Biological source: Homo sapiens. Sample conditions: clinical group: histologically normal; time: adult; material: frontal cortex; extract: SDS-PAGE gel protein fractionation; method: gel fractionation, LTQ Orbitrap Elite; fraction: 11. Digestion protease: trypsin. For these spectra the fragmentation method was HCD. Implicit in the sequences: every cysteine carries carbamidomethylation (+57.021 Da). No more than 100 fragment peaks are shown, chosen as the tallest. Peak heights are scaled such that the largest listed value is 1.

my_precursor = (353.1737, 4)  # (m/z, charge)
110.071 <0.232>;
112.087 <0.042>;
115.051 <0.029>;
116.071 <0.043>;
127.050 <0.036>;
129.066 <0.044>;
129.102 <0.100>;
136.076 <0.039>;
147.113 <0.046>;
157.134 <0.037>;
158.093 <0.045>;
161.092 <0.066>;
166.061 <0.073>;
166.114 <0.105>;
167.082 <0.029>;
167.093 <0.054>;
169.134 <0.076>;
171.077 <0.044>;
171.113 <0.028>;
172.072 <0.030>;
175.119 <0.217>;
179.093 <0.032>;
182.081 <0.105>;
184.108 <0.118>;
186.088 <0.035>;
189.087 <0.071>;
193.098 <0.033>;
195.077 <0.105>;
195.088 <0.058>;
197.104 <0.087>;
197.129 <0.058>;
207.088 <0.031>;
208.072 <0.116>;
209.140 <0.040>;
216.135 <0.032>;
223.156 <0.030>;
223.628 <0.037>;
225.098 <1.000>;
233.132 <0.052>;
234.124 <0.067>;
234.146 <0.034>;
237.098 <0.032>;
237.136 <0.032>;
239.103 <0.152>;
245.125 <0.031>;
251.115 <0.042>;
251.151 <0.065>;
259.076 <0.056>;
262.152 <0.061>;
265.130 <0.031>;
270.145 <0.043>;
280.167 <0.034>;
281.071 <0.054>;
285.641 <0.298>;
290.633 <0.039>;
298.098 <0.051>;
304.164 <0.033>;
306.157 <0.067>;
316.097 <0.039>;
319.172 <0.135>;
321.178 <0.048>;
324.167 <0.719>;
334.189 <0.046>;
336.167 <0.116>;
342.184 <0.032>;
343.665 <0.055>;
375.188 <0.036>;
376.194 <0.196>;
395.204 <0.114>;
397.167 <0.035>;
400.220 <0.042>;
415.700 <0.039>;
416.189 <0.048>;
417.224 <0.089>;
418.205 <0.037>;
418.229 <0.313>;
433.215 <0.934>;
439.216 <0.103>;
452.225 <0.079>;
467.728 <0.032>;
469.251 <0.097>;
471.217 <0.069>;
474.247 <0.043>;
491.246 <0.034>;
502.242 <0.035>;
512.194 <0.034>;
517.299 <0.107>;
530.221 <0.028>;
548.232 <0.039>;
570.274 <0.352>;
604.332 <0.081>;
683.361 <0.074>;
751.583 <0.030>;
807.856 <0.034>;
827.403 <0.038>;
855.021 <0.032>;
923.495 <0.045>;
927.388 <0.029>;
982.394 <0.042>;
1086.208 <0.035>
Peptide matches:
1. SHVAGQM(+15.99)LHGGGSR: firm, 99%
PTMs: oxidation on M7
Molecular formula: C56H92N22O19S
Matched intensity: 58%
Backbone bonds with an ion: 12 of 13
From protein: Carnitine O-acetyltransferase (CRAT, P43155)
Measured neutral mass: 1408.666 Da
Stretches of unproven order: S1-H2
Annotation:
- 175.119: y1
- 262.152: y2
- 319.172: y3
- 376.194: y4
- 433.215: y5
- 570.274: y6
- 285.641: y6++
- 683.361: y7
- 342.184: y7++
- 415.700: y8++
- 225.098: b2
- 324.167: b3
- 395.204: b4
- 452.225: b5
- 158.093: y1-NH3
- 245.125: y2-NH3
- 416.189: y5-NH3
- 471.217: y9-NH3++
- 207.088: b2-H2O
- 306.157: b3-H2O
- 197.104: a2
- 115.051: internal-GG
- 129.066: internal-AG
- 167.093: internal-HG-CO
- 171.113: internal-VA
- 172.072: internal-GGG
- 186.088: internal-GQ
- 195.088: internal-HG
- 209.140: internal-HV-CO
- 223.156: internal-LH-CO
- 237.136: internal-HV
- 251.151: internal-LH
- 110.071: imm H
- 112.087: imm R-NH3